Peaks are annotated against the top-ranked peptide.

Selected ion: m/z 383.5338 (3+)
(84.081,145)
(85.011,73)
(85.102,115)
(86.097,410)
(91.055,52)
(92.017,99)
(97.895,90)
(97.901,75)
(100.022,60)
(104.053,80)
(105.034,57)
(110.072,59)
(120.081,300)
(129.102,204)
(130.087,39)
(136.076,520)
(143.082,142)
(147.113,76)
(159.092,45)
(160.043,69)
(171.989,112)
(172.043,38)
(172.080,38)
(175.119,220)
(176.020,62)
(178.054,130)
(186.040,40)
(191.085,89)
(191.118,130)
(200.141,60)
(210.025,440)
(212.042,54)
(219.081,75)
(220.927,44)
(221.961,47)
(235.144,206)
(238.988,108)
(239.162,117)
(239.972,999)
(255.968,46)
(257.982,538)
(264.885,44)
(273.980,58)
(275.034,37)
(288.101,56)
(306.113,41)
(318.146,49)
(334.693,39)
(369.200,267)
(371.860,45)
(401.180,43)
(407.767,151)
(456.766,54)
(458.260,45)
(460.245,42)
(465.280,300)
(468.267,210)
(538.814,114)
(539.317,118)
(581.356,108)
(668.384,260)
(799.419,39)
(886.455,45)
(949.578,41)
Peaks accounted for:
- immonium L/I, 86.097
- immonium M, 104.053
- immonium H, 110.072
- immonium Y, 136.076
- y1, 175.119
- a2, 235.144
- SMS-H2O internal, 288.101
- SMS internal, 306.113
- y6(2+), 334.693
- y3, 369.200
- y4, 468.267
- y5, 581.356
- y6, 668.384
- y7, 799.419
- y8, 886.455
Proposed peptides:
- VYSMSLVGHR (very strong, 99%)
Modifications: none
Calculated monoisotopic mass: 1147.5808 Da
Cleavages seen: 7 of 9
Protein: Mitotic checkpoint protein BUB3.1 (BUB3.1, Q9LJN8)
Position in protein: 147-156
Precursor neutral mass: 1147.580 Da
Order not shown by the fragments: V1-Y2, G8-H9

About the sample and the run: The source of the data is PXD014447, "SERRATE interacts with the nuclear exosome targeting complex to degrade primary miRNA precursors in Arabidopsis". The material is from Arabidopsis thaliana. The protein sample was treated with trypsin for digestion. The instrument used was Q Exactive.